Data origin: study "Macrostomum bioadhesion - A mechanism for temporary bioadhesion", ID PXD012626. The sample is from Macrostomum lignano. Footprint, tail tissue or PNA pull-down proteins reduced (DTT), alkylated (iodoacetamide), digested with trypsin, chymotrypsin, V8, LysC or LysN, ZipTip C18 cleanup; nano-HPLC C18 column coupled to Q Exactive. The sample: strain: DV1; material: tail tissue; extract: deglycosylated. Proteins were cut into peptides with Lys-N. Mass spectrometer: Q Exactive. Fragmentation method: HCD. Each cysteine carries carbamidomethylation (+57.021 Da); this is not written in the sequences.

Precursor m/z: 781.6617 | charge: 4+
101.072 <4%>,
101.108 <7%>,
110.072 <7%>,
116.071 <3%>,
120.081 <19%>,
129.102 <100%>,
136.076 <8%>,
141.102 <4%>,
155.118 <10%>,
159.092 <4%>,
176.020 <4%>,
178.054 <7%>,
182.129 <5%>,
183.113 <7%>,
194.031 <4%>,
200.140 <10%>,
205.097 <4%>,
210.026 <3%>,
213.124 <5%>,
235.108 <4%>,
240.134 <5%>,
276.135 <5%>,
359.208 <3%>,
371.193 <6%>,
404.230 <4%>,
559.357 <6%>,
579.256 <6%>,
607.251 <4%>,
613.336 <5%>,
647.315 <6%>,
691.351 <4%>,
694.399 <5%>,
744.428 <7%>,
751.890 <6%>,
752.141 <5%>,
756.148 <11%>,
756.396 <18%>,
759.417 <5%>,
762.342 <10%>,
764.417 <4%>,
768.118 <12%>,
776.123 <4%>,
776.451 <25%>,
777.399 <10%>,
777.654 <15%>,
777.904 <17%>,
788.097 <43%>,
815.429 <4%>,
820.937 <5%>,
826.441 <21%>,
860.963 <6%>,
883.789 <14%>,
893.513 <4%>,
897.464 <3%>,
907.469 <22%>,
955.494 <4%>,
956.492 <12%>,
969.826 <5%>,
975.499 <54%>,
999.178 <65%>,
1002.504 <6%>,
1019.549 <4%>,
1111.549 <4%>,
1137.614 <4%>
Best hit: KAGFAGDDAPRAVFPSIVGRPRHQGVMVGM (prob. 90%)
Modifications: none
Formula: C137H219N43O37S2
Intensity explained: 56%
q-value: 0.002
Termini: one end was not made by the enzyme
Order taken from the database: G6-D7, P10-R11, A12-F14, P15-R20, P21-M30
Fragment annotation: y10 at 1111.549 | y10³⁺ at 371.193 | y16²⁺ at 860.963 | y19²⁺ at 1019.549 | y21³⁺ at 764.417 | y22³⁺ at 788.097 | y23³⁺ at 826.441 | y25³⁺ at 883.789 | y26³⁺ at 907.469 | y27³⁺ at 956.492 | y28³⁺ at 975.499 | y29³⁺ at 999.178 | b2 at 200.140 | b4 at 404.230 | b7 at 647.315 | b8 at 762.342 | y21-NH3²⁺ at 1137.614 | b2-H2O at 182.129 | b2-NH3 at 183.113 | b3-NH3 at 240.134 | a1 at 101.108 | precursor-NH3⁴⁺ at 777.399 | int GF at 205.097 | int AGF at 276.135 | imm Q at 101.072 | imm H at 110.072 | imm F at 120.081 | precursor-NH3⁴⁺ isotope at 777.654 | precursor-NH3⁴⁺ 2nd isotope at 777.904